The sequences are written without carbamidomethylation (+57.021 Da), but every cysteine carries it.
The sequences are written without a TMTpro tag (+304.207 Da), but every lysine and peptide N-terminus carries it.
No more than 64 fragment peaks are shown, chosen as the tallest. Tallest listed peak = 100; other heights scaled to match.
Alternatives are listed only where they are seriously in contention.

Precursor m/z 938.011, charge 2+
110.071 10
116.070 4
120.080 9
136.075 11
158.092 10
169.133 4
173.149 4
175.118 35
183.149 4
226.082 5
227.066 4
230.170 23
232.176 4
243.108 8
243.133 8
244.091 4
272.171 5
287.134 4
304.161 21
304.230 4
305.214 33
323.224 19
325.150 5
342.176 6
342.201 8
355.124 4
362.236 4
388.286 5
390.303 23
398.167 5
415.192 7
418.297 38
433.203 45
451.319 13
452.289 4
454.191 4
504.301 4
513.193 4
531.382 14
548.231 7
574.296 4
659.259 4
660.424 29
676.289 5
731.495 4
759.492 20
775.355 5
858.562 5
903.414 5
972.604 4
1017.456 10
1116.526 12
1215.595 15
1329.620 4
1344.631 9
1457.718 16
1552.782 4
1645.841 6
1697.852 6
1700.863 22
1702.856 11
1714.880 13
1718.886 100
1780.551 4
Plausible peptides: {"ILEVVNQVQDEER": "99%"}
Elemental formula: C74[13C]7H136N20[15N]2O28 | Matched intensity: 55% | Bond coverage: 12 of 12 | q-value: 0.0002 | Protein match: Endonuclease domain-containing 1 protein (Endod1, Q8C522) | Taxon: Mus musculus | Precursor neutral mass: 1874.007 Da
Fragment annotation:
175.118 → y1
304.161 → y2
433.203 → y3
548.231 → y4
676.289 → y5
775.355 → y6
903.414 → y7
1017.456 → y8
1116.526 → y9
1215.595 → y10
1344.631 → y11
1457.718 → y12
418.297 → b1
531.382 → b2
660.424 → b3
759.492 → b4
858.562 → b5
972.604 → b6
158.092 → y1-NH3
287.134 → y2-NH3
415.192 → y3-H2O
659.259 → y5-NH3
390.303 → a1
731.495 → a4
243.108 → NQ internal
243.133 → LE internal
244.091 → QD internal
342.176 → VNQ internal
342.201 → LEV internal
305.214 → whole tag

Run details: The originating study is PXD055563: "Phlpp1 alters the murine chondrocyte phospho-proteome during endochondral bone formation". Taxon: Mus musculus. Protease: trypsin. Spectrometer: Orbitrap Fusion Lumos.